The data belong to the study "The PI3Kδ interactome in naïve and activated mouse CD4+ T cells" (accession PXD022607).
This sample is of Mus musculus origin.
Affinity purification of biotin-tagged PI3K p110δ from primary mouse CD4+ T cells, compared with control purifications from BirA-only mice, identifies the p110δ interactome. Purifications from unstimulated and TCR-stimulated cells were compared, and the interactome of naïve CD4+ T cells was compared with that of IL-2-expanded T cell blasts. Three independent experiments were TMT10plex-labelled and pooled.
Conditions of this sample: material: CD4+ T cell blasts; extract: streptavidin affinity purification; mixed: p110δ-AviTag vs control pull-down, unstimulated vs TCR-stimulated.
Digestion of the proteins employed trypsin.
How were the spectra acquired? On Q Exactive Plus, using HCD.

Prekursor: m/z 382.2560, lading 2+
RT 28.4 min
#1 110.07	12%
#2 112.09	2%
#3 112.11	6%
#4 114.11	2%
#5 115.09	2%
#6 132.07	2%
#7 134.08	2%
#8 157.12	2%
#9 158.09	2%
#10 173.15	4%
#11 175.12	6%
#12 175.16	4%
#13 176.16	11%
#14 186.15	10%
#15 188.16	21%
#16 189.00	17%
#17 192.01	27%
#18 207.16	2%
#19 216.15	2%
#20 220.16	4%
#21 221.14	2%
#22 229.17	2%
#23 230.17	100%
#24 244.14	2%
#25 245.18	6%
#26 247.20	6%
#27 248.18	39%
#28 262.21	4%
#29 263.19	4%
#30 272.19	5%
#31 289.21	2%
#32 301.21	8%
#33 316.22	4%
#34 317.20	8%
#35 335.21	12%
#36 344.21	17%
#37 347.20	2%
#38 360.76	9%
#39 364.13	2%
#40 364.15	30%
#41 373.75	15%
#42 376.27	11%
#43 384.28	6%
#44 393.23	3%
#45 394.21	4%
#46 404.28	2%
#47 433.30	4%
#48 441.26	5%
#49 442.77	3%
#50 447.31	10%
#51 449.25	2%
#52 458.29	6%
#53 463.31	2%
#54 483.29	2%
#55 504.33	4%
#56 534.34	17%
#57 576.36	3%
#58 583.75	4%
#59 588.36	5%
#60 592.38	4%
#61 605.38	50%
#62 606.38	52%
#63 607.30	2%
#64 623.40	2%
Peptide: no confident match
Observed mass: 762.497 Da